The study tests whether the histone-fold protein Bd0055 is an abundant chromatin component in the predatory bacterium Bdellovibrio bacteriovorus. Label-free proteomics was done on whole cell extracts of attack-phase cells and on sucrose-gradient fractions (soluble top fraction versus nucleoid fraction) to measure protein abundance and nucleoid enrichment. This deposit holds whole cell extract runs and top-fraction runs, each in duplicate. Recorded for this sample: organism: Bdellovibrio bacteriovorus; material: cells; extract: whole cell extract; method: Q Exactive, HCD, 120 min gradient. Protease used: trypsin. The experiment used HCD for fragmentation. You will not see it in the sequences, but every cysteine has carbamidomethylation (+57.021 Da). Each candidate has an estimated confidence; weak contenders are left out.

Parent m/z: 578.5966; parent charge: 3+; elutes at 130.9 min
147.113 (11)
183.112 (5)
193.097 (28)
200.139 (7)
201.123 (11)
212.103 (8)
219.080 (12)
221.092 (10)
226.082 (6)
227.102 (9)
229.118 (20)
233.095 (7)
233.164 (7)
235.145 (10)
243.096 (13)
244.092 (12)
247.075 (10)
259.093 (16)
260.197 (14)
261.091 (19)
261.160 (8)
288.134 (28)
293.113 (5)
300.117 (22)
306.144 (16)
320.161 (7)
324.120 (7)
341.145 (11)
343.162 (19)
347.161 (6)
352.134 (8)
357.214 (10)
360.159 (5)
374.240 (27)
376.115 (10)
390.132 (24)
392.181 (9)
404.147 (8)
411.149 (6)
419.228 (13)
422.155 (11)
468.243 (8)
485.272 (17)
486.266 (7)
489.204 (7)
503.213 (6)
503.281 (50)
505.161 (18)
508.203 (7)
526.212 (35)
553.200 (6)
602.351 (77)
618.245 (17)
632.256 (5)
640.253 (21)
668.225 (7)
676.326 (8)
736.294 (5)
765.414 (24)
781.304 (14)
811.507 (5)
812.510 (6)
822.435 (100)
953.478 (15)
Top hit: LDMEEYMGYVENLK, probability 99%
Calculated mass: 1732.7688 Da | Explained intensity: 69% | Species: Bdellovibrio bacteriovorus | Observed mass: 1732.768 Da
Fragment matches: {"y1": 147.113, "int(GY-CO)": 193.097, "a2": 201.123, "int(DM-CO)": 219.080, "int(GY)": 221.092, "int(EN-H2O)": 226.082, "b2": 229.118, "int(ME-CO)": 233.095, "int(EN)": 244.092, "int(DM)": 247.075, "int(EE)": 259.093, "y2": 260.197, "int(ME)": 261.091, "int(EY)": 293.113, "int(GYV)": 320.161, "int(VEN)": 343.162, "int(YMG)": 352.134, "y3-NH3": 357.214, "b3": 360.159, "y3": 374.240, "int(DME)": 376.115, "int(MEE)": 390.132, "int(YVE)": 392.181, "int(EEY-H2O)": 404.147, "int(EEY)": 422.155, "y4-H2O": 485.272, "b4": 489.204, "y4": 503.281, "int(DMEE)": 505.161, "int(MEEY)": 553.200, "y5": 602.351, "b5": 618.245, "y6": 765.414, "b6": 781.304, "y7": 822.435, "y8": 953.478}